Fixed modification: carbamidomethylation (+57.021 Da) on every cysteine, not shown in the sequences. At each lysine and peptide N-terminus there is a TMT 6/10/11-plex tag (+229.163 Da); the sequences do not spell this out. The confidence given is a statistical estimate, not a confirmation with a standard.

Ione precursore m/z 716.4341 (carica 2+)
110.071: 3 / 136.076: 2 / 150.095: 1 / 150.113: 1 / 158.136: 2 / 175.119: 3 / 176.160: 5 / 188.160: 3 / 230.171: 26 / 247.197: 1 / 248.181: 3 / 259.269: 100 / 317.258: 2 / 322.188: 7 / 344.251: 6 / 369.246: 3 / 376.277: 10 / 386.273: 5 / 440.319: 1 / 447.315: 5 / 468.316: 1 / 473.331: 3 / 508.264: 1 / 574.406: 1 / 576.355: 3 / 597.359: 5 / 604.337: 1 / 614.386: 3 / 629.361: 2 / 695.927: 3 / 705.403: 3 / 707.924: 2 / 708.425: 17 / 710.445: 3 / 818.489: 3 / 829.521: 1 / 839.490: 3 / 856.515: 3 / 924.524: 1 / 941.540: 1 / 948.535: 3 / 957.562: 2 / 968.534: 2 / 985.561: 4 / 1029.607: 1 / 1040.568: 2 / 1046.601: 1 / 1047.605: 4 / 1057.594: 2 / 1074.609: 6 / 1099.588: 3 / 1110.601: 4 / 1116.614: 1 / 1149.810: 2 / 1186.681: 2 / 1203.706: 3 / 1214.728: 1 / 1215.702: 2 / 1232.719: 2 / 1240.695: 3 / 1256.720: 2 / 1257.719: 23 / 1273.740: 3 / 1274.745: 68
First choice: RVEIEEAK (probable)
Calculated monoisotopic mass: 1430.8499 Da
Intensity explained: 21%
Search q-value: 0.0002
Protein's organism: Bacillus subtilis
Measured neutral mass: 1430.854 Da
Order taken from the database: V2-E3
Assigned peaks: 376.28 y1 | 447.32 y2 | 576.36 y3 | 705.40 y4 | 818.49 y5 | 1046.60 y7 | 386.27 b1 | 614.39 b3 | 856.52 b5 | 985.56 b6 | 468.32 b2-NH3 | 597.36 b3-NH3 | 710.45 b4-NH3 | 839.49 b5-NH3 | 968.53 b6-NH3 | 957.56 a6 | 707.92 precursor-NH3^2 | 230.17 tag ion

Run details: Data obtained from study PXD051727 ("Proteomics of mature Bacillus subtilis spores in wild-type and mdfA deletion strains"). Species of origin: Bacillus subtilis PY79. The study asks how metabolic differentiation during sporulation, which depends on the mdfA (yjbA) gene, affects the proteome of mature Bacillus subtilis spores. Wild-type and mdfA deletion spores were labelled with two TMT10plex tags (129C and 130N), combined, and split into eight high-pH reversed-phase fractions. Sample details: strain: PY79; material: mature spores; extract: high pH reversed-phase peptide fraction; fraction: 2. Digest: trypsin. Instrument used: Orbitrap Fusion.